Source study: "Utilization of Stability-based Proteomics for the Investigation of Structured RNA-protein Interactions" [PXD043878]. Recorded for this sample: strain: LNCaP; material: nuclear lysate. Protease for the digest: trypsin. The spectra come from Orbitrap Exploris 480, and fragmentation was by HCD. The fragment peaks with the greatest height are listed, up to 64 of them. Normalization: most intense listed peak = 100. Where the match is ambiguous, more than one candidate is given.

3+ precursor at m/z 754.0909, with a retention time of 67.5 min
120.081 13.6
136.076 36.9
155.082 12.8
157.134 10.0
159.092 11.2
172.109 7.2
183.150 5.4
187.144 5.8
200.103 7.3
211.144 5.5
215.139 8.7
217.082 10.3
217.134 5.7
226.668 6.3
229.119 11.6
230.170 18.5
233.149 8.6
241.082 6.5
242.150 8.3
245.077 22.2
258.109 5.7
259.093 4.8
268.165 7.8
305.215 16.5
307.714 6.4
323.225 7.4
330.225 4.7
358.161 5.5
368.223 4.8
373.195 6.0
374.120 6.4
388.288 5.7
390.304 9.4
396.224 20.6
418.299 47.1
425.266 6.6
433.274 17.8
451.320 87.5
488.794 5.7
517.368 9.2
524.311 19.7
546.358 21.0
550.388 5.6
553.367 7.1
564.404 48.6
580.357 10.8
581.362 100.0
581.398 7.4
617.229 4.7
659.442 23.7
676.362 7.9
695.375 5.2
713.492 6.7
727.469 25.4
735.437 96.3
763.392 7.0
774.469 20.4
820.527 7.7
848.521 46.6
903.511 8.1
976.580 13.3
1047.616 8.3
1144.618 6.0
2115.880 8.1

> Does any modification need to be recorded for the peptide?
Yes, this peptide carries a TMTpro tag on the N-terminus and a TMTpro tag on K14.

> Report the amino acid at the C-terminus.
K (lysine).

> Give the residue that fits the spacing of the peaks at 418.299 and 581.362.
Gap 163.063: tyrosine (Y), residue mass 163.063.

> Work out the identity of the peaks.
451.320 = y1 +K[+304.2071] | 564.404 = y2 +L | 727.469 = y3 +Y | 418.299 = b1 +[+304.2071]-L | 581.362 = b2 +Y | 735.437 = b4 +PG | 848.521 = b5 +L | 976.580 = b6 +Q | 1047.616 = b7 +A | 390.304 = a1 | 553.367 = a2 | 820.527 = a5 | 155.082 = internal PG | 172.109 = internal QA-CO | 200.103 = internal QA | 217.082 = internal DE-CO | 229.119 = internal LD | 241.082 = internal EE-H2O | 242.150 = internal LQ | 245.077 = internal DE | 259.093 = internal EE | 268.165 = internal PGL | 358.161 = internal LDE | 374.120 = internal DEE | 396.224 = internal PGLQ | 136.076 = immonium Y | 305.215 = whole tag

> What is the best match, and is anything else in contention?
[+304.2071]-LYPGLQALDEEYLK[+304.2071]
Conf.: 99%

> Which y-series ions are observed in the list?
y1, y2 and y3.